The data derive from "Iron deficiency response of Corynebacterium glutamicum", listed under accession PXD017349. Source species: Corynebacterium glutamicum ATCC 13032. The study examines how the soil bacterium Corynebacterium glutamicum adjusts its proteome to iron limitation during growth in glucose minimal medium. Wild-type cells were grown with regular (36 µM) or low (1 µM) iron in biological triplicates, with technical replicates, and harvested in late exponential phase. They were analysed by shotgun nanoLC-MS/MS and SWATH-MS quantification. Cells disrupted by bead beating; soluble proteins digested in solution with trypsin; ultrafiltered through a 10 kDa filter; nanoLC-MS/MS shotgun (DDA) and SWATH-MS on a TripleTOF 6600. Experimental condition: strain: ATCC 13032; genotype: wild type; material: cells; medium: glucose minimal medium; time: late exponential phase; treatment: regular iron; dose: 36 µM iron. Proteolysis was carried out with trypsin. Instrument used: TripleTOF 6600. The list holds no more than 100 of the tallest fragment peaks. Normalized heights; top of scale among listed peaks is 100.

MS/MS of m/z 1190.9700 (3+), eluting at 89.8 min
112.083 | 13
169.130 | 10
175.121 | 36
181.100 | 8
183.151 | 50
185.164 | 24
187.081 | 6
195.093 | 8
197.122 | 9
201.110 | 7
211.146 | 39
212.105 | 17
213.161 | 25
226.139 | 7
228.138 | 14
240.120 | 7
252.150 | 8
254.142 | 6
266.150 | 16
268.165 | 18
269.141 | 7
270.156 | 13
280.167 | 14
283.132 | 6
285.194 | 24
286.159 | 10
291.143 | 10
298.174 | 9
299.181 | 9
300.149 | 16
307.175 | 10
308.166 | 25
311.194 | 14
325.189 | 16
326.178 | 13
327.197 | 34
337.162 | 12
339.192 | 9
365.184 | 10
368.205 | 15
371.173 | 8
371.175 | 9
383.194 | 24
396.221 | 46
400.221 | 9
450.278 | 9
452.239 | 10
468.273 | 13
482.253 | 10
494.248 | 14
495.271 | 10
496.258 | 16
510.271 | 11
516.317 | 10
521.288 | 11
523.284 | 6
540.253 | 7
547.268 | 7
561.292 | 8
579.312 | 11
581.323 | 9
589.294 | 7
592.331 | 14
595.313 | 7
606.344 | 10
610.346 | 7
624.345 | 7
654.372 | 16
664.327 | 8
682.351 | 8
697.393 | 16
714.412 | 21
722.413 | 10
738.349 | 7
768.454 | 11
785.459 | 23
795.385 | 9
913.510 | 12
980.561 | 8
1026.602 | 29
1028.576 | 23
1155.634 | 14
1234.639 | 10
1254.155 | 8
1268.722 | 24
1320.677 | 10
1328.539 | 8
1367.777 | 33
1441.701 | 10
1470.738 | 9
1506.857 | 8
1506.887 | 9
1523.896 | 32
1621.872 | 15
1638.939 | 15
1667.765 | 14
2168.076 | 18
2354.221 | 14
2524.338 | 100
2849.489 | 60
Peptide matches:
- VINPLGQPIDGLGEIASEEDRVLELQAPTVLER | 0.99
PTMs: none | Matched intensity: 44% | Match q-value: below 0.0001 | From protein: ATP synthase subunit alpha (atpA, Q79VG7) | Organism: Corynebacterium glutamicum
Marked peaks: 175.121 y1 | 185.164 a2 | 213.161 b2 | 268.165 internal PLG | 280.167 internal PTV-H2O | 298.174 internal PTV | 325.189 internal INP | 327.197 b3 | 383.194 internal PIDG | 400.221 y3-NH3 | 516.317 y4 | 697.393 y6-NH3 | 714.412 y6 | 722.413 b7 | 785.459 y7 | 913.510 y8 | 1026.602 y9 | 1155.634 y10 | 1254.155 y23-NH3^2+ | 1268.722 y11 | 1320.677 b25-H2O^2+ | 1367.777 y12 | 1506.857 y13-NH3 | 1523.896 y13 | 1621.872 y14-NH3 | 1638.939 y14 | 2354.221 y21 | 2524.338 y23 | 2849.489 y26